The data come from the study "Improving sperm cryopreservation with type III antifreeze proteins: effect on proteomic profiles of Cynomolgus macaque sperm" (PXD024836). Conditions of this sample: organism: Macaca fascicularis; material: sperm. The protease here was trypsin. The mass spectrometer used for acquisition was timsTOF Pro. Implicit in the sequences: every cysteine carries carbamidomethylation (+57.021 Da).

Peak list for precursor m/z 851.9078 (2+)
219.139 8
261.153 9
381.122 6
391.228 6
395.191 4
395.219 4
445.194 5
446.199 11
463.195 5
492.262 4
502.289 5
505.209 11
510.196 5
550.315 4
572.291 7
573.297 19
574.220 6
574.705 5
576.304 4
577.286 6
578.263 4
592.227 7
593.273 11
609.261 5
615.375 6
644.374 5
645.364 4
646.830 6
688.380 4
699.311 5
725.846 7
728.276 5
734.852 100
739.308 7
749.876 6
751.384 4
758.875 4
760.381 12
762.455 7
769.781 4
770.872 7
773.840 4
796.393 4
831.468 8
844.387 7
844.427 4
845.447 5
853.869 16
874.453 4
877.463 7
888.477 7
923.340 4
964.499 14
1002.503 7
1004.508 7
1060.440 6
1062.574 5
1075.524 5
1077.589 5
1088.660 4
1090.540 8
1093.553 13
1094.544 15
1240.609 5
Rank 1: YAPMFESN[Deamidated]FIQINK (prob. 98%)
Molecular formula: C79H115N17O23S; Cleavages seen: 7 of 13; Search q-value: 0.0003; Neutral mass: 1701.801 Da
Peak identities: 261.153: y2 +NK, 502.289: y4 +QI, 615.375: y5 +I, 877.463: y7 +N[Deamidated]F, 964.499: y8 +S, 1240.609: y10 +FE, 734.852: y12^2 +PM, 463.195: b4, 739.308: b6 +FE, 1075.524: y9-H2O, 725.846: y12-H2O^2, 923.340: b8-H2O, 505.209: internal PMFE